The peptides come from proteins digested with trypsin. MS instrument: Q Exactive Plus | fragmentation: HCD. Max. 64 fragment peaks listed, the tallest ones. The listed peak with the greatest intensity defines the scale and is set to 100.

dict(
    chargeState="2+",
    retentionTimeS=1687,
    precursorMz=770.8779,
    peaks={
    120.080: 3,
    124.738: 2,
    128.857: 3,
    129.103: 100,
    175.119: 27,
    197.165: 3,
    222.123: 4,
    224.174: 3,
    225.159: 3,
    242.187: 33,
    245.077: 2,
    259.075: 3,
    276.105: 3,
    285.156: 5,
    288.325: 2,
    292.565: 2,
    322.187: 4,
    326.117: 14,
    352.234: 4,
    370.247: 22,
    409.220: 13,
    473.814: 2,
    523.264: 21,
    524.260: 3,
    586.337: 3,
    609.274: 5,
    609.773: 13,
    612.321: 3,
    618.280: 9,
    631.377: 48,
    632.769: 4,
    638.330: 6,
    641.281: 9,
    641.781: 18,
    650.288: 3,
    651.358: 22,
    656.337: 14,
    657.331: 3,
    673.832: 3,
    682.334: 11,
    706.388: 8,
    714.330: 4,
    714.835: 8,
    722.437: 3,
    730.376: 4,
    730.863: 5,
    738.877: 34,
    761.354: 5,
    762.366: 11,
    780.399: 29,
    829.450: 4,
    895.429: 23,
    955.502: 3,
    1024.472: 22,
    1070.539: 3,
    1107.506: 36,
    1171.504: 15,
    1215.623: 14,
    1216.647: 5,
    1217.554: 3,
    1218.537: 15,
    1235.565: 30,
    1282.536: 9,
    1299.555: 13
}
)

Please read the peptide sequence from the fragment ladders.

Precursor (2+) at m/z 770.8779: neutral mass 1539.741 Da.

y ladder, read from the C-terminal end, beginning with water plus a proton (19.018):
y1 175.119: +156.101 = R
y2 322.187: +147.068 = F
y3 409.220: +87.033 = S
y4 523.264: +114.044 = N
y5 651.358: +128.094 = K
y6 780.399: +129.041 = E
y7 895.429: +115.030 = D
y8 1024.472: +129.043 = E
y9 1171.504: +147.032 = M(+15.99)
y10 1299.555: +128.051 = Q
Last y ion to MH+: 241.19 = maybe K + L/I; order not shown

Start at 1.007 (a proton) and follow the b series from the N-terminus:
b2 242.187: +241.180 = maybe K + L/I; order not shown
b3 370.247: +128.060 = Q
b? 761.354: +391.107 = residues left unassigned

Result: [241.180 Da]QM(ox)EDEKNSFR, incomplete where a mass is shown.

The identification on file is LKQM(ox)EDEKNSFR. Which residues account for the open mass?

Gap 241.180 -> LK (241.179)
The whole peptide comes to 1539.735 Da, against 1539.741 measured.

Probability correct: 99%
Annotation:
  1107.506 y9-CH4SO+
  738.877 precursor-CH4SO++
  242.187 b2+
  1235.565 y10-CH4SO+
  780.399 y6+
  175.119 y1+
  895.429 y7+
  651.358 y5+
  370.247 b3+
  1024.472 y8+
  523.264 y4+
  641.781 y10-NH3++
  1171.504 y9+
  1299.555 y10+
  409.220 y3+
  762.366 precursor-NH3++
  682.334 y11-CH4SO++
  641.281 y10-H2O++
  1282.536 y10-NH3+
  761.354 b6+
  714.330 y11++
  352.234 b3-H2O+
  322.187 y2+
  650.288 y10++
  224.174 b2-H2O+
  225.159 b2-NH3+
  120.080 imm. F
  245.077 internal-ED